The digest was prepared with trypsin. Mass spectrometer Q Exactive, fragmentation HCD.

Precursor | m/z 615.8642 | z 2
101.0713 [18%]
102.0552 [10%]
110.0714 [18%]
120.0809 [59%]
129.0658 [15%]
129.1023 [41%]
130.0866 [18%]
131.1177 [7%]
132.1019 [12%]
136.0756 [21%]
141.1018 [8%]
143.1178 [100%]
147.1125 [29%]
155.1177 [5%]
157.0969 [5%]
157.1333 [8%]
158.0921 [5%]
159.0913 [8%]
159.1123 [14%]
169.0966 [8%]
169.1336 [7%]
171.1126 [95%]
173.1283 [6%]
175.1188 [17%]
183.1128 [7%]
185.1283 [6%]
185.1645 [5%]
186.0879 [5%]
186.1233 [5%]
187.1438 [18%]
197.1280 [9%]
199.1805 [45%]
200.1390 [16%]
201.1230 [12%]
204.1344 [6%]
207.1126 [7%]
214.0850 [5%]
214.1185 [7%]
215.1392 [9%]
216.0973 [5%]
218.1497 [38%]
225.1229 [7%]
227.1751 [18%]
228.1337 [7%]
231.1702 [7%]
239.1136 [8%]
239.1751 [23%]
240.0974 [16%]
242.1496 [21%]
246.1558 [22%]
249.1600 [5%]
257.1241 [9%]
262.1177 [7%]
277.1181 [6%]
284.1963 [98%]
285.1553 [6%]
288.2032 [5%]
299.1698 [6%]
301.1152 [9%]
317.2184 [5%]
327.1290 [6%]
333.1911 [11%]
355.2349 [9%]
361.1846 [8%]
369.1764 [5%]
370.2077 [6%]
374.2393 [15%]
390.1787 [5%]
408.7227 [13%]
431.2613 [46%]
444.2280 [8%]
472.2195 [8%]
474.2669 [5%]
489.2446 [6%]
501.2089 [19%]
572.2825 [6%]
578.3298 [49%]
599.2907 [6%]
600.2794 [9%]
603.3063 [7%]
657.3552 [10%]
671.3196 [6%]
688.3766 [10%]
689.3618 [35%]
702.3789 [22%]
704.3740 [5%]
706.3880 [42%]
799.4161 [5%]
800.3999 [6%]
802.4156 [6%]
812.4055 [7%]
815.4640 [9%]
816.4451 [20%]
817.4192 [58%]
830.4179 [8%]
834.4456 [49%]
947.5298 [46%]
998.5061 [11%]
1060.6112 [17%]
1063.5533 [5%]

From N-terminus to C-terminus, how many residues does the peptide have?
12 residues long.

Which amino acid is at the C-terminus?
That is lysine (K).

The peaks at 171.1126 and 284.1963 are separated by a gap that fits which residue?
Delta = 113.0837; match: leucine or isoleucine (L/I) (residue mass 113.0841).

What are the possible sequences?
* GILLQQFGGVAK 0.99

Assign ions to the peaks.
101.0713 imm(Q)
120.0809 imm(F)
129.1023 y1-H2O
130.0866 y1-NH3
143.1178 a2
147.1125 y1
157.0969 GV internal
171.1126 b2
199.1805 IL-CO internal
200.1390 y2-H2O
201.1230 y2-NH3
214.1185 GGV internal
218.1497 y2
227.1751 IL internal
228.1337 GVA internal
242.1496 LQ internal
257.1241 QQ internal
262.1177 FGG internal
284.1963 b3
285.1553 GGVA internal
317.2184 y3
355.2349 LLQ internal
361.1846 FGGV internal
370.2077 LQQ internal
374.2393 y4
390.1787 QFGG internal
431.2613 y5
474.2669 y9^2
578.3298 y6
689.3618 y7-NH3
706.3880 y7
817.4192 y8-NH3
834.4456 y8
947.5298 y9
1060.6112 y10